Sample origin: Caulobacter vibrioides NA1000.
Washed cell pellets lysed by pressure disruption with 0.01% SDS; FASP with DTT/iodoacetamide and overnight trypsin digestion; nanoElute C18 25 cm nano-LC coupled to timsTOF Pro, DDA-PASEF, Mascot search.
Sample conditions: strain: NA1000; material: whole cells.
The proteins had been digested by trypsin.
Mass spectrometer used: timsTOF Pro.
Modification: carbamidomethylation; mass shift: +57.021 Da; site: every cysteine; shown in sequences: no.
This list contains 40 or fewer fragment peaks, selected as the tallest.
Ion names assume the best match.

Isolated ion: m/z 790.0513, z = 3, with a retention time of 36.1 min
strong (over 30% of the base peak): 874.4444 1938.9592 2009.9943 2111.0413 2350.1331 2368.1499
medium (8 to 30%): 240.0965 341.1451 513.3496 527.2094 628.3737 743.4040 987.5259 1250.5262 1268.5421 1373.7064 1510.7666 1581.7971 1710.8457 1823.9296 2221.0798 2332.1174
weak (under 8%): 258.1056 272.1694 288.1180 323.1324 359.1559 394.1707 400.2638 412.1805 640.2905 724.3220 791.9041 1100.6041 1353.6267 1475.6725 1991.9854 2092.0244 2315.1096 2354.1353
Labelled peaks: y2 +PR (272.1694) | y3 +K (400.2638) | y4 +I (513.3496) | y5 +D (628.3737) | y6 +D (743.4040) | y7 +M (874.4444) | y8 +I (987.5259) | y9 +I (1100.6041) | y12 +GTD (1373.7064) | y13 +H (1510.7666) | y14 +A (1581.7971) | y15 +E (1710.8457) | y16 +L (1823.9296) | y17 +D (1938.9592) | y18 +A (2009.9943) | y19 +T (2111.0413) | b2 +EQ (258.1056) | b3 +T (359.1559) | b12 (1268.5421) | y18-H2O (1991.9854) | y20-H2O (2221.0798) | b2-H2O (240.0965) | b3-H2O (341.1451) | b4-H2O (412.1805) | b5-H2O (527.2094) | b6-H2O (640.2905) | b12-H2O (1250.5262) | parent (2368.1499) | int TAD (288.1180)
Peptide call: EQTADLEAHGTDIIMDDIKPR
Estimated confidence: firm, 99%
Alternatives: none in contention
PTMs: none
Precursor mass error: -2.3 ppm
Intensity explained: 77%
Bond coverage: 16 of 20
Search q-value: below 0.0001
Taxon: Caulobacter vibrioides
Residues whose order the peaks leave open: E1-Q2, G10-D12, P20-R21